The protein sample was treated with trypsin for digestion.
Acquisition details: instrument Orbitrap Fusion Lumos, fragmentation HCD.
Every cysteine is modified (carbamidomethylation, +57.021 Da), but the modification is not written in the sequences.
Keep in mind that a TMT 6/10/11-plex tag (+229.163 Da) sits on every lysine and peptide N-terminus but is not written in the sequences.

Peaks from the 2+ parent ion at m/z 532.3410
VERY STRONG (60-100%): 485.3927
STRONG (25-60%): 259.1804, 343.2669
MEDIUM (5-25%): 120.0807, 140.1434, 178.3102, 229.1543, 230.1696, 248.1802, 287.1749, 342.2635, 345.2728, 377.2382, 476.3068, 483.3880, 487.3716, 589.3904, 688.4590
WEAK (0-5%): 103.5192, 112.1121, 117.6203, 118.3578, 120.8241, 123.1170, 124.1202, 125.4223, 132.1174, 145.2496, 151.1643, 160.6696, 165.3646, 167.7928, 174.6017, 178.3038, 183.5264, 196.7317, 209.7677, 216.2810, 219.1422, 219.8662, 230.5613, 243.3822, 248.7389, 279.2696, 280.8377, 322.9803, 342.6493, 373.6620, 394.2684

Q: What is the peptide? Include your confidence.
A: FVLVFPL
Probability correct: 0.95

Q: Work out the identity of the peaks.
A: 120.0807 imm(F), 229.1543 y2, 230.1696 whole tag, 377.2382 b1, 476.3068 b2, 589.3904 b3, 688.4590 b4